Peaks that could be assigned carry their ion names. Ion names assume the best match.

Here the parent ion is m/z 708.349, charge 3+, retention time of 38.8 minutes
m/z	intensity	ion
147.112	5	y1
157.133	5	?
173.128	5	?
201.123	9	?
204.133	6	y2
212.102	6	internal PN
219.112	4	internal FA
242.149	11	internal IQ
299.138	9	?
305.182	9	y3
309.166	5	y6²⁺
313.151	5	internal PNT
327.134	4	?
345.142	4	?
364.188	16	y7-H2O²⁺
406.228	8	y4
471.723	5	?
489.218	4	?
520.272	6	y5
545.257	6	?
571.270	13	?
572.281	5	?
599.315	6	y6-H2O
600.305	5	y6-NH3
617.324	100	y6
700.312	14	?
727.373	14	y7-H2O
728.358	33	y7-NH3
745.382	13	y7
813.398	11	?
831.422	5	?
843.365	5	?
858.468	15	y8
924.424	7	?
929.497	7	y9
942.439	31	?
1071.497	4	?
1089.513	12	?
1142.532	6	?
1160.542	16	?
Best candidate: (+57.02)-VTTMDAELEFAIQPNTTGK, 30% or VTTM(+57.02)DAELEFAIQPNTTGK, 10% or VTTMDAELE(+57.02)FAIQPNTTGK, 5% or VTTMDAE(+57.02)LEFAIQPNTTGK, 5%

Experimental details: The sample: material: lung. Proteins were cut into peptides with trypsin. How were the ions fragmented? By HCD.